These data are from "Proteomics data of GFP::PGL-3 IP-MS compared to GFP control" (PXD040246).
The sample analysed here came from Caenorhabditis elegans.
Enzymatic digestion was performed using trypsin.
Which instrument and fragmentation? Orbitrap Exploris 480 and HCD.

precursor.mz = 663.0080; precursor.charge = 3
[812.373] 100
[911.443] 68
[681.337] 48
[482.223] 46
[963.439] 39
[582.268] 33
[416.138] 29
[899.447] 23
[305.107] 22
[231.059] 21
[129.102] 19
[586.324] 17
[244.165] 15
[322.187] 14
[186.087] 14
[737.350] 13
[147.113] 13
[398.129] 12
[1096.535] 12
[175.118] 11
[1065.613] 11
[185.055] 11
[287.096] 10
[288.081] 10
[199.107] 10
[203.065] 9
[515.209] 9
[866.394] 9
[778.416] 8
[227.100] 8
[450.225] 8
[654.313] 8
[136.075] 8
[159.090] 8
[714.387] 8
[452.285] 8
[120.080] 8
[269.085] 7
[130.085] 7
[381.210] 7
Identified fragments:
147.113  y_1 +K
737.350  y_7
866.394  y_8 +E
963.439  y_9 +P
482.223  y_9²⁺
452.285  b_5
129.102  y_1-H2O
130.085  y_1-NH3
899.447  y_9-CH4SO
450.225  y_9-CH4SO²⁺
Peptide: GAPIIIADSSVPESDLAGM(ox)K, 90%
Mods: oxidation on M19 | Mass error: +2.1 ppm | Bonds covered: 5 of 19 | Protein match: glutamine--fructose-6-phosphate transaminase (isomerizing) (gfat-2, Q19699) | Position in protein: 642-661 | Observed mass: 1986.002 Da | Residues the ladder does not order: G1-I5, I6-V11, S14-M19